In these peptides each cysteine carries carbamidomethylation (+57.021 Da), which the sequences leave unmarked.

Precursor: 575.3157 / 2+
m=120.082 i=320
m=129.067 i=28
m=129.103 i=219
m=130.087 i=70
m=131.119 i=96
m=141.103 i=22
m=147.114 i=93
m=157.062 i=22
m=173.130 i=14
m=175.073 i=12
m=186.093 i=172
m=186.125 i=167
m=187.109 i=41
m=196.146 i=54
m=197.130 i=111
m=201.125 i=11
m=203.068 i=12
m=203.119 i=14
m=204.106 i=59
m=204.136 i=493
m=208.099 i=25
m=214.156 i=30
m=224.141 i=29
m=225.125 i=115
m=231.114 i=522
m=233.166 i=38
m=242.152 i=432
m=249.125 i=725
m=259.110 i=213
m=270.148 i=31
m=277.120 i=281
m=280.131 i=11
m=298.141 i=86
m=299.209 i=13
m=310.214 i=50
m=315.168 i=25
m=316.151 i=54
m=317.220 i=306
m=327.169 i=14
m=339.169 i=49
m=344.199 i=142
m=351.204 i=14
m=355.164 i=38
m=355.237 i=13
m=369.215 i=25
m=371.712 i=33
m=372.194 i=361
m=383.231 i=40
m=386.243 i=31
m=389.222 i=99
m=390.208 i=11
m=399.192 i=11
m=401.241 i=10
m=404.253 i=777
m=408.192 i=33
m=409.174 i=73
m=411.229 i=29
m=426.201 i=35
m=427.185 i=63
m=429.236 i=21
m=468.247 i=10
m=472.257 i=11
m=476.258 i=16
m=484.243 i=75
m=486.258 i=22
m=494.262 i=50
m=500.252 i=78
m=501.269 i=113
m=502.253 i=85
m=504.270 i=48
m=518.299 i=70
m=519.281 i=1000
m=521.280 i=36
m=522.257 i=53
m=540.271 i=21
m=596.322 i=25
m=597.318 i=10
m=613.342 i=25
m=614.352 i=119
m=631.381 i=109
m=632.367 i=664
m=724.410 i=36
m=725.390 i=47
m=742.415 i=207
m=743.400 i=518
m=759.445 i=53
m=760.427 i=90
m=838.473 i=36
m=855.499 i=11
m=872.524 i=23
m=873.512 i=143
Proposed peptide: EFLQIN[Deamidated]SLGK [99%]
Mods: deamidation on N6
Elemental formula: C52H84N12O17
Calculated mass: 1148.6077 Da
Precursor mass error: +7.9 ppm
Residues whose order the peaks leave open: E1-F2
Interpreted peaks: y5+ = 519.28; y4+ = 404.25; a2+ = 249.13; y6+ = 632.37; y7-NH3+ = 743.40; y2+ = 204.14; LQ internal = 242.15; b3-H2O+ = 372.19; Imm-F = 120.08; y3+ = 317.22; b2+ = 277.12; y1-H2O+ = 129.10; b2-H2O+ = 259.11; y7-H2O+ = 742.42; y2-H2O+ = 186.13; y8+ = 873.51; y6-H2O+ = 614.35; y5-H2O+ = 501.27; FLQ internal = 389.22; y1+ = 147.11; y7+ = 760.43; IN[Deamidated]S-H2O internal = 298.14; y5-NH3+ = 502.25; b4-H2O+ = 500.25; y1-NH3+ = 130.09; IN[Deamidated]S internal = 316.15; y2-NH3+ = 187.11; y7-H2O++ = 371.71; y4-H2O+ = 386.24; LQ-CO internal = 214.16; b5-H2O+ = 613.34; IN[Deamidated]SL internal = 429.24; SL-CO internal = 173.13; LQI internal = 355.24; y3-H2O+ = 299.21; N[Deamidated]S internal = 203.07; N[Deamidated]S-CO internal = 175.07; y8-H2O+ = 855.50; b3+ = 390.21; SL internal = 201.13

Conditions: The biological source of the sample is Homo sapiens. The protease here was trypsin. Spectra were acquired by HCD fragmentation.